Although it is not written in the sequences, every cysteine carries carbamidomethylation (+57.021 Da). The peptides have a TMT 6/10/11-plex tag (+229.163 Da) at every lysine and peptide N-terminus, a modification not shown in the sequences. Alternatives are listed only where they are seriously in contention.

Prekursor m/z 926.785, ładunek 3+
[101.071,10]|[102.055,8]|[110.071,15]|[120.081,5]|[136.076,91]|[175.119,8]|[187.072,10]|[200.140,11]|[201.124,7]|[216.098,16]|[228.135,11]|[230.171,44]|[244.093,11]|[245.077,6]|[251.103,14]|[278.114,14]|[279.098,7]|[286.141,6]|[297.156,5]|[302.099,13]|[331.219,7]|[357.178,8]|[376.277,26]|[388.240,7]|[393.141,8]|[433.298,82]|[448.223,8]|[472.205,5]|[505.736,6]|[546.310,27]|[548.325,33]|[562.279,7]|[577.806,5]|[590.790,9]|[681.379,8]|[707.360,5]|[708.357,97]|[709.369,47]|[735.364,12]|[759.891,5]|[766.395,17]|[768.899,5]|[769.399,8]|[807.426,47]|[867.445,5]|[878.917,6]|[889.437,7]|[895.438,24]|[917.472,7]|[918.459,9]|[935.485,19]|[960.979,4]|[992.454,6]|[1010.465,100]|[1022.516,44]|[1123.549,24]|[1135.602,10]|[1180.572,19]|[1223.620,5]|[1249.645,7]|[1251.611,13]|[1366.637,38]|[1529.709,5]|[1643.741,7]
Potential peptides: {"TGGTYGEDLGADYNLSQVCDGK": "almost certain"}
Calculated mass: 2777.3220 Da | Share of listed intensity explained: 89% | Cleavages seen: 20 of 21 | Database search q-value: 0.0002 | Protein: Fatty acid synthase (Fasn, P12785) | Position in protein: 2444-2465
Explained peaks:
mz,ion
101.071,Q immonium
102.055,E immonium
136.076,Y immonium
187.072,internal GE
200.140,internal NL-CO
201.124,internal LS
216.098,internal SQ
228.135,internal NL
230.171,intact tag
244.093,internal GAD
245.077,internal ED
251.103,internal DY-CO
278.114,internal YN
279.098,internal DY
286.141,internal DLG
302.099,internal GED
331.219,b1
357.178,internal DLGA
376.277,y1
388.240,b2
393.141,internal DYN
433.298,y2
546.310,b4
548.325,y3
681.379,a5
708.357,y4
709.369,b5
766.395,b6
807.426,y5
867.445,a7
895.438,b7
917.472,y6-H2O
918.459,y6-NH3
935.485,y6
992.454,b8-H2O
1010.465,b8
1022.516,y7
1123.549,b9
1135.602,y8
1180.572,b10
1223.620,a11
1249.645,y9
1251.611,b11
1366.637,b12
1529.709,b13
1643.741,b14

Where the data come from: The sample derives from Rattus norvegicus. Sample conditions: strain: INS-1E; material: cell lysate; medium: Krebs-Ringer bicarbonate HEPES buffer; extract: TiO2 phosphopeptide-enriched; multiplexed conditions: high glucose 16.7 mM and low glucose 2.5 mM at 5, 30 and 60 min. The protease used was trypsin. MS instrument: LTQ Orbitrap Elite.